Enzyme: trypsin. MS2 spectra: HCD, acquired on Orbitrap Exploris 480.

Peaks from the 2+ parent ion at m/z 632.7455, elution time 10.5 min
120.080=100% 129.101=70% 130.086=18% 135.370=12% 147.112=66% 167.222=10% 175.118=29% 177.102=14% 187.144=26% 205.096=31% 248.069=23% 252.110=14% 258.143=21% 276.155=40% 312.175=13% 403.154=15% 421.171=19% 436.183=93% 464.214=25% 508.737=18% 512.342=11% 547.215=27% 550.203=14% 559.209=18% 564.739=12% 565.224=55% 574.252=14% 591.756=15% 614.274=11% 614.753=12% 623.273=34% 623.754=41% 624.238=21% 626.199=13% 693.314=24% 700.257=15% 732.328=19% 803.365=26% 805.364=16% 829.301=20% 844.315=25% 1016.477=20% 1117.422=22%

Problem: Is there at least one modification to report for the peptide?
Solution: Yes. To report: trioxidation on C5 and carbamidomethylation on C8.

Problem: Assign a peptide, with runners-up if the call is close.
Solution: {"FGSEC(triox)KEC(cam)EK": "90%"}

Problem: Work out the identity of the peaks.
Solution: 147.112 [y1 +K] | 276.155 [y2 +E] | 436.183 [y3 +C(cam)] | 565.224 [y4 +E] | 693.314 [y5 +K] | 844.315 [y6 +C(triox)] | 1117.422 [y9 +GSE] | 559.209 [y9^2] | 205.096 [b2 +FG] | 421.171 [b4 +SE] | 700.257 [b6 +C(triox)K] | 829.301 [b7 +E] | 129.101 [y1-18] | 130.086 [y1-17] | 258.143 [y2-18] | 547.215 [y4-18] | 550.203 [y9-18^2] | 403.154 [b4-18] | 177.102 [a2] | 624.238 [prec-17^2] | 120.080 [immonium F]

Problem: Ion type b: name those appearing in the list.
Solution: b2, b4, b6 and b7.

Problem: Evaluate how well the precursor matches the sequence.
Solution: Calc. m/z 632.7447, error +1.3 ppm.

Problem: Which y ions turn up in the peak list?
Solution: y1, y2, y3, y4, y5, y6 and y9.